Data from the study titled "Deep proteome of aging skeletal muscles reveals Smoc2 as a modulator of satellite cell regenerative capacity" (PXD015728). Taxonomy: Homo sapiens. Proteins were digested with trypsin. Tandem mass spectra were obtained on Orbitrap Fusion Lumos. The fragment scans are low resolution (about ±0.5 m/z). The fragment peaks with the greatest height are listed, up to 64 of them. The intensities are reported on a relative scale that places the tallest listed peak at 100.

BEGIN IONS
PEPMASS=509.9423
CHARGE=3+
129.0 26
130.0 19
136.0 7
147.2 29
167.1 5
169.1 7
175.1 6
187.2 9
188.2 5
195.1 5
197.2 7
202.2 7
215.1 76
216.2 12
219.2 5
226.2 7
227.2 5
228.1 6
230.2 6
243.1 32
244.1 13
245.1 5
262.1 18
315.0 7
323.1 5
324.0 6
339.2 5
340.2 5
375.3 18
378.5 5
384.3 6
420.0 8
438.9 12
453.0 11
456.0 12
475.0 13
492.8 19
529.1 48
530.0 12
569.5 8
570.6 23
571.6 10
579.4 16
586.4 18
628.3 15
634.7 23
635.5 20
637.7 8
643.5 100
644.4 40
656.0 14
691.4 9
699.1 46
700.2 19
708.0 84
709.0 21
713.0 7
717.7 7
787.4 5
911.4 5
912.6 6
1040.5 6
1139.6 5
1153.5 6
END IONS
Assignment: LENDGSRKPGVIDK (0.99)
Theoretical neutral mass: 1526.8053 Da; Mass error: -0.1 ppm; Share of listed intensity explained: 50%; Neutral mass: 1526.805 Da; Stretches of unproven order: D4-S6, R7-K8, P9-V11
Ion assignments: 147.2 (y(1)), 215.1 (a(2)), 243.1 (b(2)), 262.1 (y(2)), 339.2 (b(3)-H2O), 375.3 (y(3)), 529.1 (y(10)++ or b(5)), 586.4 (y(11)++), 628.3 (y(6)), 643.5 (y(12)++), 691.4 (b(13)++), 699.1 (y(13)-H2O++), 708.0 (y(13)++), 912.6 (y(8)), 1153.5 (b(11))